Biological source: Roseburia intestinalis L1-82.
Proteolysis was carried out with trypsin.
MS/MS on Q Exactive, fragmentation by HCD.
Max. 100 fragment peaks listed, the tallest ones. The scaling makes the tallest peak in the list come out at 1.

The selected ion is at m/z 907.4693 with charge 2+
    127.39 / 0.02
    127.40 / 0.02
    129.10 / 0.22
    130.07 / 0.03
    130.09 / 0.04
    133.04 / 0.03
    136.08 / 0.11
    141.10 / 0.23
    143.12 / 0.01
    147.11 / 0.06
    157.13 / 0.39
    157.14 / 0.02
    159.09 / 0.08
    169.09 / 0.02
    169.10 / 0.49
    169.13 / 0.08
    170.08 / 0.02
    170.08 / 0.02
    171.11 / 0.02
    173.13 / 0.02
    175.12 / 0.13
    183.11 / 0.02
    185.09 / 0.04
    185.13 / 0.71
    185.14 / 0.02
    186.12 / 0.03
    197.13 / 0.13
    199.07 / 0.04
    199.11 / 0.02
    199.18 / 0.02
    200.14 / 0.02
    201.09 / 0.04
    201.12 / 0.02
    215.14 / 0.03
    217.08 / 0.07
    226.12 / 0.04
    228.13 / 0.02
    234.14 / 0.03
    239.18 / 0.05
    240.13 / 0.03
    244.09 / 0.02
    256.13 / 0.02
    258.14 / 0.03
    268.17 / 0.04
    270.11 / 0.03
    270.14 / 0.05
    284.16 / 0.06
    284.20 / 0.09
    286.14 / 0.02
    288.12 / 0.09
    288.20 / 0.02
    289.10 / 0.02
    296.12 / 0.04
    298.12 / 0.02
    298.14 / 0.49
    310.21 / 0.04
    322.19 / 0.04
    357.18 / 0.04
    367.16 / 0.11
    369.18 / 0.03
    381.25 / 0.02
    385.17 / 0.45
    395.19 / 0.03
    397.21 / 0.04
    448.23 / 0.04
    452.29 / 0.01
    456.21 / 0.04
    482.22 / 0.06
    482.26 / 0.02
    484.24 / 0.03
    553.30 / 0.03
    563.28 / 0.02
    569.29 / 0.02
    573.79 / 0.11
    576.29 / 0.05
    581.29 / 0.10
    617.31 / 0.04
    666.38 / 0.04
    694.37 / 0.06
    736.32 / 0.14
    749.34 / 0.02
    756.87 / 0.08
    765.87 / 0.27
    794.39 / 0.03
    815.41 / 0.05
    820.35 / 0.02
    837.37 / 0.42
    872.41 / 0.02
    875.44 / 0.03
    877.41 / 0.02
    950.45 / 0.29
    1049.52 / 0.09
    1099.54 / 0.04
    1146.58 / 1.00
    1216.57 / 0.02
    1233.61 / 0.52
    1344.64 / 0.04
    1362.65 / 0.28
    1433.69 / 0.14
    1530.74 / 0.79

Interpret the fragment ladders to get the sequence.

The uncharged mass of the precursor at m/z 907.4693 (2+) is 1812.924 Da.

The y series goes from the C-terminus, and its starting value is water plus a proton (19.018):
y1 175.12: +156.10 = R
y2 288.20: +113.08 = L/I
y3 448.23: +160.03 = C(+57.02)
y4 576.29: +128.06 = Q
y5 736.32: +160.03 = C(+57.02)
y6 837.37: +101.05 = T
y7 950.45: +113.08 = L/I
y8 1049.52: +99.07 = V
y9 1146.58: +97.06 = P
y10 1233.61: +87.03 = S
y11 1362.65: +129.04 = E
y12 1433.69: +71.04 = A
y13 1530.74: +97.05 = P
Step from the final y ion to the whole peptide (MH+): 283.19 = an unresolved gap

b ions in order from the N-terminus, measured from a proton (1.007):
b2 185.13: +184.12 = a gap, perhaps A + L/I
b3 284.20: +99.07 = V
b4 381.25: +97.05 = P
b5 452.29: +71.04 = A

Putting the steps together: [184.12]VPAESPVLTC(cam)QC(cam)LR. This is not a full sequence. Mass does not tell L from I, so L stands for either.

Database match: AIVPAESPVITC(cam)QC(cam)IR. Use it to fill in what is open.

- AI: calculated 184.121, observed 184.12
The whole peptide comes to 1812.923 Da, against 1812.924 measured.

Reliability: 0.99
Annotation:
1146.58: y(9)
1530.74: y(13)
185.13: b(2)
1233.61: y(10)
298.14: int. PAE
169.10: int. PA
385.17: int. PAES
837.37: y(6)
157.13: a(2)
950.45: y(7)
1362.65: y(11)
765.87: y(13) 2+
141.10: int. PA-CO
736.32: y(5)
1433.69: y(12)
197.13: int. VP
175.12: y(1)
573.79: y(9) 2+
581.29: int. PAESPV
1049.52: y(8)
284.20: b(3)
288.12: int. AES
756.87: y(13)-H2O 2+
169.13: int. VP-CO
217.08: int. ES
284.16: int. SPV
482.22: int. PAESP
815.41: y(14) 2+
576.29: y(4)
397.21: int. VPAE
201.09: int. AE
1344.64: y(11)-H2O
448.23: y(3)
268.17: int. VPA
185.09: int. SP
199.07: int. ES-H2O
310.21: int. IVP
617.31: y(10) 2+
270.11: int. AES-H2O
133.04: imm(C(cam))
215.14: int. IT
289.10: int. C(cam)Q
820.35: y(6)-NH3
381.25: b(4)
1216.57: y(10)-NH3
288.20: y(2)
452.29: b(5)